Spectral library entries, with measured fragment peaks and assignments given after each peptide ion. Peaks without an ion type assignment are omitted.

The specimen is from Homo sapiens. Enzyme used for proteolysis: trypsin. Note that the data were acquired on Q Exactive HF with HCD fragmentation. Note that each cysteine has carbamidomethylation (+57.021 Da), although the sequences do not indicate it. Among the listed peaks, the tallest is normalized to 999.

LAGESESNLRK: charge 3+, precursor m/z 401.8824
84.044 271 imm. E-H2O
84.081 457 imm. K-NH3
86.096 999 imm. L/I
102.055 223 imm. E
129.102 474 y1-H2O
130.087 204 y1-NH3
147.113 275 y1
157.134 239 a2
185.128 102 b2
417.227 134 y7++
472.741 52 y8-H2O++
510.260 158 y9++
530.344 42 y4
545.782 258 y10++
569.250 123 b6-H2O
602.319 128 precursor++
617.375 207 y5
746.415 94 y6
816.412 35 y7-NH3
833.447 275 y7
Confidence: 99%